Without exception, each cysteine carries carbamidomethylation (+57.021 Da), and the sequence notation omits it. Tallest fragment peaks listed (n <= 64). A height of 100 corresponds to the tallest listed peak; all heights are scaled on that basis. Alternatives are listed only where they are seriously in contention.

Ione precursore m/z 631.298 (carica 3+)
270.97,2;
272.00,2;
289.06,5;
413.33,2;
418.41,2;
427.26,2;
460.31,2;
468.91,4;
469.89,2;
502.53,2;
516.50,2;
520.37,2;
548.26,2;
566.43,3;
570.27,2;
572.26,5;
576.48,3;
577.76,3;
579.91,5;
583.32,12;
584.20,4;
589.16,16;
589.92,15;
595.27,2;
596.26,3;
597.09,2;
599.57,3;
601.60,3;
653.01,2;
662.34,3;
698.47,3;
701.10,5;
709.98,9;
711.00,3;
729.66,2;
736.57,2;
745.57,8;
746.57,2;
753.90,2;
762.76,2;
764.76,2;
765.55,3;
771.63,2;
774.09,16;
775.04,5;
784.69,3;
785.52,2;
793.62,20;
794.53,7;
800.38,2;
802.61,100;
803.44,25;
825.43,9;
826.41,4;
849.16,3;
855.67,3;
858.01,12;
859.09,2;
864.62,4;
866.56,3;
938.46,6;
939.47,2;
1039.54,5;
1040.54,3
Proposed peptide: CQGGANAGHTIYNSEGKK [almost certain]
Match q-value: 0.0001; Protein match: Adenylosuccinate synthetase, chloroplastic (PURA, Q96529); Residues: 98-115; Observed mass: 1890.872 Da
Ion assignments: 662.34 y(6)+, 825.43 y(7)+, 938.46 y(8)+, 1039.54 y(9)+, 520.37 y(9)++, 589.16 y(10)++, 653.01 y(12)++, 709.98 y(13)++, 745.57 y(14)++, 774.09 y(15)++, 802.61 y(16)++, 866.56 y(17)++, 289.06 b(2)+, 427.26 b(9)++, 793.62 y(16)-H2O++, 570.27 b(6)-H2O+, 826.41 y(7)+ M+1, 939.47 y(8)+ M+1, 1040.54 y(9)+ M+1

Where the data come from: Organism(s): Arabidopsis thaliana. Two-week-old whole seedlings; GFP-Trap_A co-immunoprecipitation; short SDS-PAGE clean-up, 1 cm gel lane excised, trypsin digest; LC-MS/MS on LTQ Orbitrap Velos; Proteome Discoverer 1.4 SEQUEST search. Conditions of this sample: strain: Col-0; material: whole seedlings; genotype: overexpression of GFP-ΔMRF7 (lacking DUF593); treatment: GFP-Trap pull-down; time: 2 weeks; medium: half-strength MS agar; extract: GFP-Trap co-immunoprecipitate, in-gel trypsin digest. Protein digestion was performed with trypsin. Instrument: LTQ Orbitrap Velos (fragmentation by CID). The fragment scans are low resolution (about ±0.5 m/z).